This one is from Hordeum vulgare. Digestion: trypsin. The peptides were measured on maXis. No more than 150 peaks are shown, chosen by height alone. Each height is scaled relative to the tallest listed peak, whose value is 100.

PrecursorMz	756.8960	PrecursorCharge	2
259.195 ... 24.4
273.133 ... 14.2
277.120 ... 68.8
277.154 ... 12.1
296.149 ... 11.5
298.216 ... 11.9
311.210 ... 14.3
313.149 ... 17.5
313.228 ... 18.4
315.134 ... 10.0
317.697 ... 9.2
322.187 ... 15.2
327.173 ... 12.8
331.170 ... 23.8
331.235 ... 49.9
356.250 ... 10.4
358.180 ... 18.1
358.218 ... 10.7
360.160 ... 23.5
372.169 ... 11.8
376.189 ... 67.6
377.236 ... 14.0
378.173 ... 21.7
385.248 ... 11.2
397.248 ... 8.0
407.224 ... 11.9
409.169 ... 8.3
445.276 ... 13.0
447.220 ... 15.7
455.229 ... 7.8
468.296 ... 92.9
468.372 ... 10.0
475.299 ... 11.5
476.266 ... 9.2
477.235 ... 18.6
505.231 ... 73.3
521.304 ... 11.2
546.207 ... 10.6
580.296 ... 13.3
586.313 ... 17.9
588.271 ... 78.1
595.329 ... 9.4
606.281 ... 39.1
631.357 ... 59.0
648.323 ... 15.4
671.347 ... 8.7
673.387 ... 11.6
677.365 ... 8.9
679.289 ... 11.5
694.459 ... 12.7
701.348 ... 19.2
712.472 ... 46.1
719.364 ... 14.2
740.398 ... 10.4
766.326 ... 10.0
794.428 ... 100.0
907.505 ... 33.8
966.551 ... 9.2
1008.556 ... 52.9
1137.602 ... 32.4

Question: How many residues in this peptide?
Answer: 12 amino acid residues.

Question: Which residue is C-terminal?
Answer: Lysine, written K.

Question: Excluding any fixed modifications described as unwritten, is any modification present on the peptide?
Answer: Nope.

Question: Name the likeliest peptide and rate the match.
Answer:
1. DIFETIYYHALK - 0.99

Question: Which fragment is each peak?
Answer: 331.24 (y3), 468.30 (y4), 631.36 (y5), 794.43 (y6), 907.51 (y7), 1008.56 (y8), 1137.60 (y9), 376.19 (b3), 505.23 (b4), 606.28 (b5), 719.36 (b6), 313.23 (y3-H2O), 358.18 (b3-H2O), 588.27 (b5-H2O), 701.35 (b6-H2O), 477.24 (a4), 277.12 (int FE), 277.15 (int IY), 322.19 (int HAL), 372.17 (int YHA)

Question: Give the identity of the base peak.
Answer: m/z 794.428 = y6; the last 6 residues (YYHALK), charge 1+.

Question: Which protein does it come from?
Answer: Ribonucleoside-diphosphate reductase (LOC123407082, A0A8I6Z1T7), residues 549 to 560; it is shared, with other genes numbering 2.

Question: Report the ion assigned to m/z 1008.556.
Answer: Peak at m/z 1008.556, assigned y8: the last 8 residues (TIYYHALK), charge 1+.